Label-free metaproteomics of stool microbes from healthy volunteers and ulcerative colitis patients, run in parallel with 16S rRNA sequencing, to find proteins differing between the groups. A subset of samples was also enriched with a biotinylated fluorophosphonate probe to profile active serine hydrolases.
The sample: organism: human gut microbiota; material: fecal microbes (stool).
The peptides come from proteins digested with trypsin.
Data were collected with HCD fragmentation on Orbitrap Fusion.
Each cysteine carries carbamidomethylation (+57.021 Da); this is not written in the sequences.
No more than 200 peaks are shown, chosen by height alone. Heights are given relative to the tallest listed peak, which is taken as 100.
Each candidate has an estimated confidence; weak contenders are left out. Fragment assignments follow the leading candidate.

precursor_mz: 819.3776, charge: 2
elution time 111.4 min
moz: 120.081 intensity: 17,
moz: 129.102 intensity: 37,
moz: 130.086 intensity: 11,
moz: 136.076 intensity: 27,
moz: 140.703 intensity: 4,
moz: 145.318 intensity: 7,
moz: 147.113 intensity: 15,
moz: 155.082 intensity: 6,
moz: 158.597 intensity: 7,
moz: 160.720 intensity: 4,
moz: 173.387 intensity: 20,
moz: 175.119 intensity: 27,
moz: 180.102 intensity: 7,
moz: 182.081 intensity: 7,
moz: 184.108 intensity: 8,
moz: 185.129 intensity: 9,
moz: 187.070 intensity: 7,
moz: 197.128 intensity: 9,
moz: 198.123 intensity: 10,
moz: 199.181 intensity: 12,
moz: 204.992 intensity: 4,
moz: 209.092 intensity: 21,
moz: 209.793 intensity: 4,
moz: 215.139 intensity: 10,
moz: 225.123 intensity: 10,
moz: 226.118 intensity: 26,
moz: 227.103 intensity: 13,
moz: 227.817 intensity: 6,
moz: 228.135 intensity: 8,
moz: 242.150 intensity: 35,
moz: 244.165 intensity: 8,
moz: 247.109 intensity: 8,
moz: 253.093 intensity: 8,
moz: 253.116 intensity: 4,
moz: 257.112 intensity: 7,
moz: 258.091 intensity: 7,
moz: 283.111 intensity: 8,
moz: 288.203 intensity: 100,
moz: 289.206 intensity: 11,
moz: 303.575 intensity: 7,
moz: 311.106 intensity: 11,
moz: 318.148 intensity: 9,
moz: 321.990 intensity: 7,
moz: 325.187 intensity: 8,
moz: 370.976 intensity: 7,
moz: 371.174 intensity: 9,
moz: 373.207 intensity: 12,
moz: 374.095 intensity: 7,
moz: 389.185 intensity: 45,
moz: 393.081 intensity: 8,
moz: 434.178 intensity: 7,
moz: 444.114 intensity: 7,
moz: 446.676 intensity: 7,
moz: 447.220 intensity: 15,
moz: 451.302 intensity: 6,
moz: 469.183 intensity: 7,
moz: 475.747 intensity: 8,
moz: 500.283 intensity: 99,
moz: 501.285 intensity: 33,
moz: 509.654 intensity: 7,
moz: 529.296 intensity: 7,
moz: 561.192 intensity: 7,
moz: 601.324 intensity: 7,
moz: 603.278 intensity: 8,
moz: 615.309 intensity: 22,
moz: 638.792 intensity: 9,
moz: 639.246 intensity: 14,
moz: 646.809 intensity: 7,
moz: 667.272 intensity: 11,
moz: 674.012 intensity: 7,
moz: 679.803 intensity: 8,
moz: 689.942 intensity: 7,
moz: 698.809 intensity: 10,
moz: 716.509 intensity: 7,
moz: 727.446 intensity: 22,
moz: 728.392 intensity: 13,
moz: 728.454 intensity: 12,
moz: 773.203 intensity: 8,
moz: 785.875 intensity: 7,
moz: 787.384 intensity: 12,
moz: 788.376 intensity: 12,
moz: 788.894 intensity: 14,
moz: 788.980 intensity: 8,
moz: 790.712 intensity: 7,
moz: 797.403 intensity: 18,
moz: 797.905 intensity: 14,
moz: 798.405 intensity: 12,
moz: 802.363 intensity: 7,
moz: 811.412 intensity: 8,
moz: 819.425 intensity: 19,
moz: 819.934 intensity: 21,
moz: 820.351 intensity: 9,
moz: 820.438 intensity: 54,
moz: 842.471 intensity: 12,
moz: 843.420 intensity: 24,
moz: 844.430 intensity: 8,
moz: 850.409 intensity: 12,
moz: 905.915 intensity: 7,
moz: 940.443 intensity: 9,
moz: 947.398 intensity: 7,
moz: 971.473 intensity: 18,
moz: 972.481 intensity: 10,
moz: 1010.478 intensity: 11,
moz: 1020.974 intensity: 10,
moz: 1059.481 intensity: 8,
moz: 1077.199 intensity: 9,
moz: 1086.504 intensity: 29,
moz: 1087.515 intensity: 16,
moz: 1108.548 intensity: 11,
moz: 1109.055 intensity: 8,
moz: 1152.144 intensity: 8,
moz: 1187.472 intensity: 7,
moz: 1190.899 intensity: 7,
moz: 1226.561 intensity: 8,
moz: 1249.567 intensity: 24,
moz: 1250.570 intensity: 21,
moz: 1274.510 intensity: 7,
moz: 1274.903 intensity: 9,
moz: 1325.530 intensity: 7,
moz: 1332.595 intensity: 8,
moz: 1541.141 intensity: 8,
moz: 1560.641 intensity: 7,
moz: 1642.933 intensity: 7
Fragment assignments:
mz,ion
136.076,imm Y
175.119,y1
242.150,b3
288.203,y2
289.206,y2 iso1
318.148,internal GIM(+15.99)
325.187,b4-CH4SO
371.174,b4-H2O
389.185,b4
500.283,y4
501.285,y4 iso1
603.278,b6-CH4SO
615.309,y5
667.272,b6
698.809,y11^2
728.392,y6
971.473,y8
972.481,y8 iso1
1086.504,y9
1087.515,y9 iso1
1249.567,y10
1250.570,y10 iso1
Ranking:
#1 AGIM(+15.99)YDENLDPDIR | firm
PTMs: oxidation on M4
Molecular formula: C69H108N18O26S
Precursor mass error: +0.2 ppm
Order not shown by the fragments: A1-I3, E7-N8, P11-D12